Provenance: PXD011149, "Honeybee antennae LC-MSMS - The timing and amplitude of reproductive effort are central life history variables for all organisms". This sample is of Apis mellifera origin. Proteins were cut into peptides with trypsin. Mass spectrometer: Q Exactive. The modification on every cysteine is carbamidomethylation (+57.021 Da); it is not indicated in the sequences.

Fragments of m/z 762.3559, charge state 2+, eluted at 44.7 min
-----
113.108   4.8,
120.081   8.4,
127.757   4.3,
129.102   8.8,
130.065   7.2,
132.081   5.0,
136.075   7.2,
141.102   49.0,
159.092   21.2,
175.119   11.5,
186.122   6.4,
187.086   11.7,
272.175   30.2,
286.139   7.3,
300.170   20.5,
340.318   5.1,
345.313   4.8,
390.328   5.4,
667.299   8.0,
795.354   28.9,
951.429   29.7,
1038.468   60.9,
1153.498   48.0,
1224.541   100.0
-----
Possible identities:
1) LWADSGVQQCFGR [99%]
Modifications: only the fixed ones; Cleavages seen: 7 of 12; Source protein: Guanine nucleotide-binding protein G(O) subunit alpha (LOC102656465, A0A7M7MN98); Precursor neutral mass: 1522.697 Da
Peak identities: 120.081 imm. F | 159.092 imm. W | 175.119 y1 | 272.175 a2 | 300.170 b2 | 667.299 y5 | 795.354 y6 | 951.429 y8 | 1038.468 y9 | 1153.498 y10 | 1224.541 y11